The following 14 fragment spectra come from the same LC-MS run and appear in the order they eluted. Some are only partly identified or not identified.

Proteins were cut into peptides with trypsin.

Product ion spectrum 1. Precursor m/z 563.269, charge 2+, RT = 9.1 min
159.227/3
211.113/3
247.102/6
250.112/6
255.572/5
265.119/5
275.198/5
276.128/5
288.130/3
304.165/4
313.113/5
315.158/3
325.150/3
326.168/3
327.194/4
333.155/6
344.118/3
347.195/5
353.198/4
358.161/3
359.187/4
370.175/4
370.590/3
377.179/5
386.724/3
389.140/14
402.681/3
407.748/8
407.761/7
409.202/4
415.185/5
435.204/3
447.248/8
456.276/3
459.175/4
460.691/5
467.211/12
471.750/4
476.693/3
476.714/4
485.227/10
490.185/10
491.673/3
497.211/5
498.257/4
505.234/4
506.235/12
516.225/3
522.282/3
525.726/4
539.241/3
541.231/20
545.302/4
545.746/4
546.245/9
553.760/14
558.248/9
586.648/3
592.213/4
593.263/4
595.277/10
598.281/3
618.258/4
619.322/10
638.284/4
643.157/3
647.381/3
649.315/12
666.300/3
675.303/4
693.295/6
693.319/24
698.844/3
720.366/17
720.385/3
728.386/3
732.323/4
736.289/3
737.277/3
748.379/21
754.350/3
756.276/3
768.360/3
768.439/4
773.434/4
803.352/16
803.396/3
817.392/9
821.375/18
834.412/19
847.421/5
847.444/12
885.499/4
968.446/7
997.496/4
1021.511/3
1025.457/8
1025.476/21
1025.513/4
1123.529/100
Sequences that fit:
- VGFQMDGDKK picked at isotope +1 (very high)
Chemical formula: C48H77N13O16S
Residues whose order the peaks leave open: M5-D6, G7-K10
Annotation: 304.165 b3; 402.681 y7-17^2; 447.248 y4; 546.245 b5-17; 553.760 precursor-18^2; 675.303 y6-18; 693.319 y6; 803.352 y7-18; 821.375 y7; 968.446 y8; 1025.476 y9

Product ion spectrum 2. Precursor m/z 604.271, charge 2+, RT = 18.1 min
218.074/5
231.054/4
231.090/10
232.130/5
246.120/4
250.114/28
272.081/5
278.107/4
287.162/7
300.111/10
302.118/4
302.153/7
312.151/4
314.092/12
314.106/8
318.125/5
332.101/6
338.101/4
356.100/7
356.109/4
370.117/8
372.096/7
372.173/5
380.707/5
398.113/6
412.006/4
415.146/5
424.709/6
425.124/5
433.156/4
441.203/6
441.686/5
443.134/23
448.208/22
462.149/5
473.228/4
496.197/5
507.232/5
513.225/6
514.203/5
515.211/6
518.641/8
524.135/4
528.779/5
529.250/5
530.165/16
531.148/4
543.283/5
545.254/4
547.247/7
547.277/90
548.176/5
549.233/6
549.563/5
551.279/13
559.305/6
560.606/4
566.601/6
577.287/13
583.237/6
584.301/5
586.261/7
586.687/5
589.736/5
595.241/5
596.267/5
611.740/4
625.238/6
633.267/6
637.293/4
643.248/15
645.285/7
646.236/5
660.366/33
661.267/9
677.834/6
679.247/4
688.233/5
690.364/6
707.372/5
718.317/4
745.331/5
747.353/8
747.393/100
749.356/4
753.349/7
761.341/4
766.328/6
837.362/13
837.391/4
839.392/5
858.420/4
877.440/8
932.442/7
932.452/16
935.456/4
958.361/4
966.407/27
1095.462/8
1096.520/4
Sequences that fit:
- DDTESIVTDGR (high)
Chemical formula: C47H78N14O23
Residues whose order the peaks leave open: D1-T3, T8-R11
Annotation: 314.092 b3-18; 318.125 TES internal; 332.101 b3; 433.156 DTES internal; 443.134 b4-18; 448.208 y4; 530.165 b5-18; 547.277 y5; 548.176 b5; 633.267 a6; 643.248 b6-18; 660.366 y6; 661.267 b6; 747.393 y7; 858.420 y8-18

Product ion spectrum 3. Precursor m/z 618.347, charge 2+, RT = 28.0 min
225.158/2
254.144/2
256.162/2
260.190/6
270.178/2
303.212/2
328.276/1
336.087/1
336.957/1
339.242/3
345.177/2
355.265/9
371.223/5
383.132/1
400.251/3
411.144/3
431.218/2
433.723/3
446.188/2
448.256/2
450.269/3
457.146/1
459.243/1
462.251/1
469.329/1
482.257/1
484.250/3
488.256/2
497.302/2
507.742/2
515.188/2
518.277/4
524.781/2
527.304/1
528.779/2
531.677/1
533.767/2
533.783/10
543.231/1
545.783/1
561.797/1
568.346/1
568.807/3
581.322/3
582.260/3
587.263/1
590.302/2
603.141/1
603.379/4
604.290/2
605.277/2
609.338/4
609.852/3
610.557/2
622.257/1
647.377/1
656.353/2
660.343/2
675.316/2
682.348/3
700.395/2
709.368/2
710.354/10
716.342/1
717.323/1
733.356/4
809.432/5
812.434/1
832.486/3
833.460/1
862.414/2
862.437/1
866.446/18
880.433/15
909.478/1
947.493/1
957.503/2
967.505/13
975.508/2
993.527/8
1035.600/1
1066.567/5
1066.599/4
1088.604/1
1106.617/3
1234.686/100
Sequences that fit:
- KLIFTNEELK picked at isotope +1 (high)
Chemical formula: C57H95N13O17
Residues whose order the peaks leave open: none
Annotation: 225.158 b2-17; 260.190 y2; 355.265 b3; 371.223 y3-18; 488.256 b8^2; 518.277 y4; 603.379 b5; 609.338 precursor-17^2; 700.395 b6-17; 716.342 y6-17; 733.356 y6; 862.437 y7-18; 880.433 y7; 957.503 b8-18; 975.508 b8; 993.527 y8; 1088.604 b9; 1106.617 y9; 1234.686 precursor

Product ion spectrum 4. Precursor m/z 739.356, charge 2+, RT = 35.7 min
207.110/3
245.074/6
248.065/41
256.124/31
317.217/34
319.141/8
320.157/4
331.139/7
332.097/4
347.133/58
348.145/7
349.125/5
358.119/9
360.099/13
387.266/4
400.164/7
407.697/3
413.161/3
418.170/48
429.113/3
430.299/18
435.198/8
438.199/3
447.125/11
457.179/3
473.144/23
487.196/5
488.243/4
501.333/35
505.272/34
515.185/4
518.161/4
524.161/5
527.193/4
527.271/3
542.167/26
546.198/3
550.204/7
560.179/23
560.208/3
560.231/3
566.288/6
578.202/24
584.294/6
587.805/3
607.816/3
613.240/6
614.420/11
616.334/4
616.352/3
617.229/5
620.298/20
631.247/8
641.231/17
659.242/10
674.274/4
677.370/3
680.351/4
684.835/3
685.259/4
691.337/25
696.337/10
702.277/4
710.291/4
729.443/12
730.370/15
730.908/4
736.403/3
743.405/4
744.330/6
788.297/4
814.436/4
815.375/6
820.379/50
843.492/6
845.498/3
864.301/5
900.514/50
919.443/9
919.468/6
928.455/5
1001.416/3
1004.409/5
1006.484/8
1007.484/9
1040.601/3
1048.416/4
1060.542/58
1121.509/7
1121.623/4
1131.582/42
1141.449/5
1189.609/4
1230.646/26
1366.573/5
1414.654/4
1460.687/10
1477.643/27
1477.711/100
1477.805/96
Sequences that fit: no reliable match

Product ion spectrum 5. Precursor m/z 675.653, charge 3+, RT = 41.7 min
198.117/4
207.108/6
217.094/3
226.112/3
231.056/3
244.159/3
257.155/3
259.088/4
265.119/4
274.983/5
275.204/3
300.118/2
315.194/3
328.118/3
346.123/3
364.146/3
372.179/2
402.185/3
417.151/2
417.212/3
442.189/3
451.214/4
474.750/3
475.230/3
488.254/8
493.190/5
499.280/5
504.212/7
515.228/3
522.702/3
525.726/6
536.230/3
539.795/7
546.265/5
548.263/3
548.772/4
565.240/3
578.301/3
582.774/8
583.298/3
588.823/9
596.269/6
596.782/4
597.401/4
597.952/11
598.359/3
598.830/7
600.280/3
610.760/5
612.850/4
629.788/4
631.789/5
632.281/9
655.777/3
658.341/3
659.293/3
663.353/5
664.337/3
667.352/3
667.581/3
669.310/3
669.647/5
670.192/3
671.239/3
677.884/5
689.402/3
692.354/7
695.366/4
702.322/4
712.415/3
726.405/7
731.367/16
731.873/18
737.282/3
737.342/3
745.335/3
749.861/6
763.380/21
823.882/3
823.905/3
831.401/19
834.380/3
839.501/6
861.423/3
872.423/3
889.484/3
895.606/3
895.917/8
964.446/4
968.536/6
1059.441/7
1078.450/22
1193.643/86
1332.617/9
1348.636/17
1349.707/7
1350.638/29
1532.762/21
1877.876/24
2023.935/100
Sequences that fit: no confident match

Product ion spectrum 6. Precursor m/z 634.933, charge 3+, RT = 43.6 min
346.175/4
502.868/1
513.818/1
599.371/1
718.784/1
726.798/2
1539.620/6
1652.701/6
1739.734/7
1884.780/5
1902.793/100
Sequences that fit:
- YSISNTAEYGDYVTGPK, carrying a calcium ion in place of two protons (+37.947 Da) at an undetermined site (low)
Annotation: 346.175 b3-18; 726.798 y13^2; 1539.620 y14; 1652.701 y15; 1739.734 y16

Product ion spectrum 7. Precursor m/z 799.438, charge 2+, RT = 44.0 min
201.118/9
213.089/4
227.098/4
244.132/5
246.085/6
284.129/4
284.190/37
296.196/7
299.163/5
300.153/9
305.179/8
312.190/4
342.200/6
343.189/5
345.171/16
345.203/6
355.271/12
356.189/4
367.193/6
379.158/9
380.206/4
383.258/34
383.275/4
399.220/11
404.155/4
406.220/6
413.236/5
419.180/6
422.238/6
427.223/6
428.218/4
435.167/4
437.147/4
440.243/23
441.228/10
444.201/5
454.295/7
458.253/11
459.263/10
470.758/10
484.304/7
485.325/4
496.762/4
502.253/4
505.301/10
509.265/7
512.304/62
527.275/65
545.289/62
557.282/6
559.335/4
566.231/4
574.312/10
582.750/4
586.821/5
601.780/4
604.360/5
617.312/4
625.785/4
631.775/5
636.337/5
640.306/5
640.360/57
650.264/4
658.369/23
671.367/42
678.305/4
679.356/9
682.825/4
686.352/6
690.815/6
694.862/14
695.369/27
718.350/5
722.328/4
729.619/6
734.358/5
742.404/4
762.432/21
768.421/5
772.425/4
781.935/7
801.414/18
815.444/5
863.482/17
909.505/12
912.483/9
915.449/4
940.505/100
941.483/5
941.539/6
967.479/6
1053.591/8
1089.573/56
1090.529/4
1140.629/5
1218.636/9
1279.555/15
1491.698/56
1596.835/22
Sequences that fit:
- [Carbamidomethyl]-VSTISLPTAPPATGTK (moderate)
Annotation: 244.132 b2; 305.179 y3; 312.190 LPT internal; 345.171 b3; 367.193 PTAP internal; 399.220 SLPT internal; 406.220 y4; 422.238 y9^2; 440.243 b4-18; 458.253 b4; 459.263 y5-18; 470.758 y10^2; 527.275 b5-18; 545.289 b5; 557.282 y6-17; 574.312 y6; 640.360 b6-18; 658.369 b6; 671.367 y7; 742.404 y8; 909.505 b9-18; 940.505 y10; 1053.591 y11; 1140.629 y12

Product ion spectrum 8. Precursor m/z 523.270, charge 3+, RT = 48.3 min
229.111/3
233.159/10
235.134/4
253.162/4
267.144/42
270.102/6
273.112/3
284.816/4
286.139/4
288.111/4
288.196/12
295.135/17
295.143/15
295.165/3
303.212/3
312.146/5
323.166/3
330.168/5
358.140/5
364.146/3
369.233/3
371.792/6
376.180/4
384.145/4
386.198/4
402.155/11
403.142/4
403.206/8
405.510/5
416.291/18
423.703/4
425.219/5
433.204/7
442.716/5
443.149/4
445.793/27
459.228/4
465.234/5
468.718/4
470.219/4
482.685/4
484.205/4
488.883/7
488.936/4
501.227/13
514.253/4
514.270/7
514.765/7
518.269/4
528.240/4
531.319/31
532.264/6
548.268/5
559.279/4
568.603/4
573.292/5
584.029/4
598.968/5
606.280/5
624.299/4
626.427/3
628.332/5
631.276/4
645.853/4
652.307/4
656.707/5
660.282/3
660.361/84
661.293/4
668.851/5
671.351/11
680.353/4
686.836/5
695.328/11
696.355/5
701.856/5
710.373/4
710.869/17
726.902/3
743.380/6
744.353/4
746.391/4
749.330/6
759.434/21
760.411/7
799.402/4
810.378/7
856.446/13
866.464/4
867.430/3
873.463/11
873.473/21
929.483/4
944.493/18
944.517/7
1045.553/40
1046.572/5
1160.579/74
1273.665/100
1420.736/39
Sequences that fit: no reliable match

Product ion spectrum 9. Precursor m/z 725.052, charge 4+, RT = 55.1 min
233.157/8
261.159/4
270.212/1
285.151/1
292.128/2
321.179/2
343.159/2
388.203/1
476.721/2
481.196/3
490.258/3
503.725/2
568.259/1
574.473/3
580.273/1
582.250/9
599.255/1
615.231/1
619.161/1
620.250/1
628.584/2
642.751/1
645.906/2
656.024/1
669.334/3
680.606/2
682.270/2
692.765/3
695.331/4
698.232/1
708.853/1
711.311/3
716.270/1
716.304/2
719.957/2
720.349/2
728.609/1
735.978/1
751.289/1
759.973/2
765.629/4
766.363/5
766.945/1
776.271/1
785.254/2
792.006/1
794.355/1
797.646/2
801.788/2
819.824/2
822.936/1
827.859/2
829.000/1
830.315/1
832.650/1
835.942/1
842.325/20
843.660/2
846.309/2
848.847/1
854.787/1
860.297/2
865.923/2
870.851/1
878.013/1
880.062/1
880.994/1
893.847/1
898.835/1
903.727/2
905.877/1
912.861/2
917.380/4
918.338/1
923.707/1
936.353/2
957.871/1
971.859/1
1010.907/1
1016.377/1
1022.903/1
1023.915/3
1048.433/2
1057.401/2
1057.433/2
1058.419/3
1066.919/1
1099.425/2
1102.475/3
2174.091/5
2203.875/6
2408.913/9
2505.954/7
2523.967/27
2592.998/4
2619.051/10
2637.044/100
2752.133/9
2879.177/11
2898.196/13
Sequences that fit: no peptide assigned

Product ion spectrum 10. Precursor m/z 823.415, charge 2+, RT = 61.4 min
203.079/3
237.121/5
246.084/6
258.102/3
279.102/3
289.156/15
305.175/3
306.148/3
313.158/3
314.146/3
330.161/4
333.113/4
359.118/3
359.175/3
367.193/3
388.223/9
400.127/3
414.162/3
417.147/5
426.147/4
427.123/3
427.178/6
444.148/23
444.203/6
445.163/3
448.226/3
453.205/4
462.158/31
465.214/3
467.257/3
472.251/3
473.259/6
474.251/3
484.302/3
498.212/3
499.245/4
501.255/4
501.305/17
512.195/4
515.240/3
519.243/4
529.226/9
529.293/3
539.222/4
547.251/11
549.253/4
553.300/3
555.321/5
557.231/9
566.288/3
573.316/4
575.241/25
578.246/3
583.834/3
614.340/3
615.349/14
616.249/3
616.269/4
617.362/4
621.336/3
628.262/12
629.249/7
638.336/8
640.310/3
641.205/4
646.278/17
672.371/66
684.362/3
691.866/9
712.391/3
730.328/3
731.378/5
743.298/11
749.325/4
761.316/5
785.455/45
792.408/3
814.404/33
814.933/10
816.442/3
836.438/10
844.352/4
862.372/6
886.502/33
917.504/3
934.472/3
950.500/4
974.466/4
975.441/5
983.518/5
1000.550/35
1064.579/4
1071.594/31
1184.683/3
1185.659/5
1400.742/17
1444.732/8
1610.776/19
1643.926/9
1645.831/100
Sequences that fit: unknown

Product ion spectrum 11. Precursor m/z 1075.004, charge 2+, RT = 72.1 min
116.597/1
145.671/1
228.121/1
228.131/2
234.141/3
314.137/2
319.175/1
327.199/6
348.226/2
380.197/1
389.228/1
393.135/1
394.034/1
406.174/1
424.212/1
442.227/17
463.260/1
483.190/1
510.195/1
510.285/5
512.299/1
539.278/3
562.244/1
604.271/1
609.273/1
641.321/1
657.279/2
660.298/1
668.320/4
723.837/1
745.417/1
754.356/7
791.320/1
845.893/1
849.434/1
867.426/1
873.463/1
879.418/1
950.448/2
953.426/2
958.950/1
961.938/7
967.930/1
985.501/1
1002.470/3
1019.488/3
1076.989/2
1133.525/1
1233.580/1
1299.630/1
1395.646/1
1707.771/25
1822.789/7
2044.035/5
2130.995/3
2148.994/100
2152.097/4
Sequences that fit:
- [Carbamidomethyl]-GIVDPESFTQTYDEYISK (low)
Annotation: 228.131 b2; 234.141 y2; 327.199 b3; 424.212 b4-18; 442.227 b4; 510.285 y4; 539.278 b5; 562.244 PESFT internal; 668.320 b6; 754.356 y6; 845.893 y14-17^2; 1395.646 b12; 1707.771 y14; 1822.789 y15; 2148.994 precursor

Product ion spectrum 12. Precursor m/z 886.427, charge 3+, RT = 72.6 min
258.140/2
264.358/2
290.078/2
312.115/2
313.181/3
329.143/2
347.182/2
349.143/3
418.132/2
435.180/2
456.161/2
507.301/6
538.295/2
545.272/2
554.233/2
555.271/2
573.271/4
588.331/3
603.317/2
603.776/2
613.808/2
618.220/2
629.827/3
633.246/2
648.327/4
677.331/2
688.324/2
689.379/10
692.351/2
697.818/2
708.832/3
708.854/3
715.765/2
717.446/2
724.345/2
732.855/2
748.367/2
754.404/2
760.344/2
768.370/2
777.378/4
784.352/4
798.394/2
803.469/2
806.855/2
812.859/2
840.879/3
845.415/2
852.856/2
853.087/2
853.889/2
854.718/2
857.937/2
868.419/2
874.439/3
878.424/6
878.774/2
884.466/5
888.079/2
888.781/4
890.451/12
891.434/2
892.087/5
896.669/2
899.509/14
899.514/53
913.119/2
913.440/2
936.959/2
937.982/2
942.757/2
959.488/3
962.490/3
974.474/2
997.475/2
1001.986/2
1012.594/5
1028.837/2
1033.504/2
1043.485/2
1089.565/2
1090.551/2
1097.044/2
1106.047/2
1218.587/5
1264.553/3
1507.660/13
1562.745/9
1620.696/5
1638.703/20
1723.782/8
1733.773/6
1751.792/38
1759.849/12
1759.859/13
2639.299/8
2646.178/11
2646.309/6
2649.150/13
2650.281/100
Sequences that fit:
- GFKSDIEIAQEC[Carbamidomethyl]TM[Oxidation]EPITKIAEK picked at isotope +3 (very low)
Annotation: 258.140 y2-18; 347.182 y3; 545.272 b10^2; 588.331 y10^2; 629.827 y11-18^2; 648.327 b6; 760.344 b7-17; 777.378 b7; 890.451 b8; 1089.565 b10; 1218.587 b11

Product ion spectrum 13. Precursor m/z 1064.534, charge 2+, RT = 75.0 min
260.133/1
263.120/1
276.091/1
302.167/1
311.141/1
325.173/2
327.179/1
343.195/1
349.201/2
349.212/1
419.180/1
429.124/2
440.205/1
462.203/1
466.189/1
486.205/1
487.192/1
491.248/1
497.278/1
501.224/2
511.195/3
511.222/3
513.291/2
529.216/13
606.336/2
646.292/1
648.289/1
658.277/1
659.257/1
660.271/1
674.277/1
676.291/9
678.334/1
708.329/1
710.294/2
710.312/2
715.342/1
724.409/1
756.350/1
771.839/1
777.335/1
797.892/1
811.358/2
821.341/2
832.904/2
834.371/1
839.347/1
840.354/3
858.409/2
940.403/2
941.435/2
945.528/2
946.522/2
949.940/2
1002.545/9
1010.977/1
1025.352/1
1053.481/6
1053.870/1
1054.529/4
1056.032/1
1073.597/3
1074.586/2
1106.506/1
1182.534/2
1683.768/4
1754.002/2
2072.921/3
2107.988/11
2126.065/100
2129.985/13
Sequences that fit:
- EADNVFYTLAGPEISVATTK picked at isotope +2 (high)
Chemical formula: C95H148N22O33
Residues whose order the peaks leave open: E1-V5, P12-I14, S15-A17, T18-K20
Annotation: 343.195 TLAG internal; 349.212 y3; 511.222 b5-18; 529.216 b5; 606.336 y6; 658.277 b6-18; 659.257 b6-17; 676.291 b6; 811.358 a7; 821.341 b7-18; 839.347 b7; 840.354 b7+i; 940.403 b8; 945.528 y9; 1002.545 y10; 1053.481 b9; 1054.529 precursor-18^2; 1073.597 y11; 1106.506 b10-18; 2126.065 precursor

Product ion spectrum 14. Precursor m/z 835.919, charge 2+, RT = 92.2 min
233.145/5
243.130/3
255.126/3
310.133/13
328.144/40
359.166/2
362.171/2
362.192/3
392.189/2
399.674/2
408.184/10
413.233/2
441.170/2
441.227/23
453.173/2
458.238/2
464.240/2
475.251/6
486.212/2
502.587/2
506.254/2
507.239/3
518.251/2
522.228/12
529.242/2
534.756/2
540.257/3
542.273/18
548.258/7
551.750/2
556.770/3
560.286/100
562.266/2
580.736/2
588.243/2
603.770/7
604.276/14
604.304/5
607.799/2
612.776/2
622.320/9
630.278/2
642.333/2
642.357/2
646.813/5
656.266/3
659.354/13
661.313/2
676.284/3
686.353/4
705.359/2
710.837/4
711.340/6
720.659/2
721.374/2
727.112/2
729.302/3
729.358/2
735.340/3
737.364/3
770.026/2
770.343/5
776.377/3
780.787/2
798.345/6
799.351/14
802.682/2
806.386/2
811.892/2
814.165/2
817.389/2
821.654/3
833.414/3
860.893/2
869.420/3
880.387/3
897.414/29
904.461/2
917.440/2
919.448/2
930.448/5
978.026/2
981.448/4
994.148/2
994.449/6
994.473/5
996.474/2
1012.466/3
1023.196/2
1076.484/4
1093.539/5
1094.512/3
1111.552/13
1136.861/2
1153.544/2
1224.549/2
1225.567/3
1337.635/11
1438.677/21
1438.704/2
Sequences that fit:
- TIPYFNFEVPTELT (high)
Chemical formula: C80H115N15O24
Residues whose order the peaks leave open: T1-Y4, N6-E8, P10-T11, L13-T14
Annotation: 233.145 y2; 362.192 y3; 441.227 PTEL internal; 475.251 b4; 522.228 PYFN internal; 542.273 y5-18; 560.286 y5; 604.304 b5-18; 622.320 b5; 659.354 y6; 917.440 y8-18; 994.473 b8-18; 1012.466 b8; 1093.539 b9-18; 1094.512 b9-17; 1111.552 b9; 1438.677 b12